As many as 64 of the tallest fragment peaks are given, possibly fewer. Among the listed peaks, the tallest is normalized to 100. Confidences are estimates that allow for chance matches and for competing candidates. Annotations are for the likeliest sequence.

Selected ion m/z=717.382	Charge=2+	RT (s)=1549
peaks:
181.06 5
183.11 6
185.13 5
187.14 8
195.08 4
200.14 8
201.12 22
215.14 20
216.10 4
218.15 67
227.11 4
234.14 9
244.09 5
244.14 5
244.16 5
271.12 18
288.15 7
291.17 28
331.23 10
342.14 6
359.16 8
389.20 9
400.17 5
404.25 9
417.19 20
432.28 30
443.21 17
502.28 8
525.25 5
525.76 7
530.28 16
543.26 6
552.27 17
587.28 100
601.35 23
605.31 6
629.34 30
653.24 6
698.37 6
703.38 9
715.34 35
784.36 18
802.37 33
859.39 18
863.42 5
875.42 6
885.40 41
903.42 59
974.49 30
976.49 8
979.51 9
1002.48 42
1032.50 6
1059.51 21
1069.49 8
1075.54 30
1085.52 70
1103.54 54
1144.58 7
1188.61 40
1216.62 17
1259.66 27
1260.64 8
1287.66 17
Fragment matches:
mz,ion
218.15,y2 +AK
331.23,y3 +L
432.28,y4 +T
244.14,b2 +SR
359.16,b3 +D
587.28,b5 +ID
715.34,b6 +Q
802.37,b7 +S
903.42,b8 +T
1002.48,b9 +V
1103.54,b10 +T
552.27,b10++
1216.62,b11 +L
1287.66,b12 +A
200.14,y2-H2O
201.12,y2-NH3
227.11,b2-NH3
342.14,b3-NH3
784.36,b7-H2O
885.40,b8-H2O
443.21,b8-H2O++
1085.52,b10-H2O
543.26,b10-H2O++
875.42,a8
974.49,a9
1075.54,a10
1259.66,a12
185.13,LA internal
187.14,TL-CO internal
215.14,TL internal
216.10,QS internal
244.09,DQ internal
Candidate: SRDIDQSTVTLAK, confident
Chemical formula: C59H104N18O23
Share of listed intensity explained: 69%
Protein: Uncharacterized protein (LMXM_34_5340, E9B760)
Position in protein: 213-225
Protein's organism: Leishmania mexicana

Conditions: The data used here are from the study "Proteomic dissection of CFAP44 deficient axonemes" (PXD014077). Sample species: Leishmania mexicana MHOM/GT/2001/U1103. Sample conditions: strain: MHOM/GT/2001/U1103 Cas9 T7; material: flagellar skeletons (axonemes) of promastigotes; genotype: parental (Cas9 T7); extract: detergent- and salt-insoluble flagellar skeleton fraction. Proteolysis was carried out with trypsin. Measured on Q Exactive (HCD).